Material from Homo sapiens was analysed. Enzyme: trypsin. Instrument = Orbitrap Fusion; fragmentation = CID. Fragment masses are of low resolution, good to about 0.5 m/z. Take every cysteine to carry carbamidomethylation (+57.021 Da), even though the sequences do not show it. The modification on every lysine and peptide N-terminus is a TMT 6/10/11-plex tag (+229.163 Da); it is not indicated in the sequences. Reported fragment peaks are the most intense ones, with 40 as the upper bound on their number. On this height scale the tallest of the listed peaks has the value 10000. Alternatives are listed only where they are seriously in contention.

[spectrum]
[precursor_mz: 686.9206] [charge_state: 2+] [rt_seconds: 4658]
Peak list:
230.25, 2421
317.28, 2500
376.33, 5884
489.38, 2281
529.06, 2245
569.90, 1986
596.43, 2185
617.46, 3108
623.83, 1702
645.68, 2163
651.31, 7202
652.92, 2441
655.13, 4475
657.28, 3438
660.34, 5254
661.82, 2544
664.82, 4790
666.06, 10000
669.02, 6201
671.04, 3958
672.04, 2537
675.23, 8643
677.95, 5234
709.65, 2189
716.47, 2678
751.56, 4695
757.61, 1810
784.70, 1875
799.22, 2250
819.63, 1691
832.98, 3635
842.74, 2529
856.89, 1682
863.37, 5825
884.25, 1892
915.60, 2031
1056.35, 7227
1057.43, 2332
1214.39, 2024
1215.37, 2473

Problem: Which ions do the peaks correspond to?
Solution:
b(1): 317.28
y(1): 376.33
y(2): 489.38
y(7) 2+: 529.06
y(3): 617.46
b(4): 657.28
prec-H2O 2+: 677.95
y(4): 716.47
b(6): 884.25
y(7): 1056.35
y(7) iso1: 1057.43

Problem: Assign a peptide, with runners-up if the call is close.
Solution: {"SPGWVQIK": 0.99}

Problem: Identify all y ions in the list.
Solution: y1, y2, y3, y4 and y7.

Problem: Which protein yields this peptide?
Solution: Small G protein signaling modulator 3 (SGSM3, Q96HU1), residues 693 to 700.

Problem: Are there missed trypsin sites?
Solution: Count: 0.

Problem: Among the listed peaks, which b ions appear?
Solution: b1, b4 and b6.